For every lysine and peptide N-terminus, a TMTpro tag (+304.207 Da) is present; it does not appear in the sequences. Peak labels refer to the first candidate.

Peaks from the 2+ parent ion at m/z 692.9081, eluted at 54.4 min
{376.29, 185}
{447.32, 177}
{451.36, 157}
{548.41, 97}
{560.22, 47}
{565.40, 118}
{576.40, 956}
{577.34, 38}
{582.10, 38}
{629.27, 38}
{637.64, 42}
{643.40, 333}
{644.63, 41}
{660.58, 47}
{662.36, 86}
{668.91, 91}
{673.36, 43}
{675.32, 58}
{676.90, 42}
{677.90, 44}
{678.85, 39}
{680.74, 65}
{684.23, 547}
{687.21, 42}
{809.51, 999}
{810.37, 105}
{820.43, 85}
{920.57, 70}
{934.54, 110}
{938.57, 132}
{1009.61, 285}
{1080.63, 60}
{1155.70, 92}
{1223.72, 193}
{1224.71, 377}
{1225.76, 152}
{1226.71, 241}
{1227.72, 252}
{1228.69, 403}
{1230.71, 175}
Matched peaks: b1 = 376.29, b2 = 447.32, y1 = 451.36, a3 or y2-NH3 = 548.41, y2 = 565.40, b3 = 576.40, b3 13C = 577.34, b4 = 673.36, precursor-H2O(2+) = 684.23, y4 = 809.51, y4 13C = 810.37, b5 = 820.43, y5-H2O = 920.57, b6 = 934.54, y5 = 938.57, y6 = 1009.61
Match: AAEPFNK (99%)
Error: +0.7 ppm; Explained intensity: 58%; Measured neutral mass: 1383.802 Da; Residues the ladder does not order: none

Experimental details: Sample origin: Drosophila melanogaster. The sample: material: larval brain; extract: streptavidin pull-down of biotinylated proteins. The digestion used trypsin. The peptide ions were fragmented by CID; the mass spectrometer was Orbitrap Fusion Lumos. Fragments were measured at unit resolution, so match them within 0.5 m/z.